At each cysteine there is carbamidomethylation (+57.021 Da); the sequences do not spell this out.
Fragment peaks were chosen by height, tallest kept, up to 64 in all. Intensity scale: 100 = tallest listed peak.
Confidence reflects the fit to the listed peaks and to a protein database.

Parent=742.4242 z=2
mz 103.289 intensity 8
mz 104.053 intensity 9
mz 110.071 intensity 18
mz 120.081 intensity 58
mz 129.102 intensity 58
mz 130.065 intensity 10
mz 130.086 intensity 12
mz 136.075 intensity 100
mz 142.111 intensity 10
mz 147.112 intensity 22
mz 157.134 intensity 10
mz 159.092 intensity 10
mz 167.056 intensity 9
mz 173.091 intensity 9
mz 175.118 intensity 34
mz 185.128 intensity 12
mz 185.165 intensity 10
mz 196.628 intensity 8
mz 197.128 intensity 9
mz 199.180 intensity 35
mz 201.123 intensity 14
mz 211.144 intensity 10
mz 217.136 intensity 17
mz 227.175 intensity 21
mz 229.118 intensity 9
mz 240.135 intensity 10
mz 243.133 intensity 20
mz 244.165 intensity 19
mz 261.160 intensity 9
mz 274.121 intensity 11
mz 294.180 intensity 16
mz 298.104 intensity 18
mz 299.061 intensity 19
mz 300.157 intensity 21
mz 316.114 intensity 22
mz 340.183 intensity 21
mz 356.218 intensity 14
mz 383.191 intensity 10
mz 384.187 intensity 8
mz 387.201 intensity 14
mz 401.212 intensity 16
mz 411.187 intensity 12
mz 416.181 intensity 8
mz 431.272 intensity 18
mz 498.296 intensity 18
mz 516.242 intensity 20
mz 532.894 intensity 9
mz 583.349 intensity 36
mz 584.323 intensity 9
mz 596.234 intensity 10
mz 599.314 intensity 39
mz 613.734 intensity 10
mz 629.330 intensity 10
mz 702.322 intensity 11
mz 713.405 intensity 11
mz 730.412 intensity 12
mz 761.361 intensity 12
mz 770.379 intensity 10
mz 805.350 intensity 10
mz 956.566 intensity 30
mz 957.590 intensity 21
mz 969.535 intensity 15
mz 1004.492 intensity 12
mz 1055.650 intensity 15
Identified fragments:
* 147.11 = y1
* 244.17 = y2
* 583.35 = y5
* 1055.65 = y9
* 316.11 = b3
* 129.10 = y1-18
* 130.09 = y1-17
* 298.10 = b3-18
* 411.19 = b4-18
* 173.09 = a2
* 300.16 = internal-ADL
* 120.08 = F immonium
Shortlist:
1. EADLVFLLPLEPK (prob. 99%)
Modifications: none
Monoisotopic mass: 1482.8334 Da
Cleavages seen: 5 of 12
Order taken from the database: E1-D3, V5-L8, P9-E11

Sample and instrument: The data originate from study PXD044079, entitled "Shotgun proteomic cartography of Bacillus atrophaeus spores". Species sampled: Bacillus atrophaeus ATCC 9372. Shotgun proteomics was used to catalogue the proteome of Bacillus atrophaeus spores, a biological indicator used to test decontamination procedures. Four spore protein samples were analysed. Experimental condition: strain: ATCC 9372; material: spores; extract: SDS-PAGE single band, trypsin digest. Protease: trypsin. Which instrument? Q Exactive HF.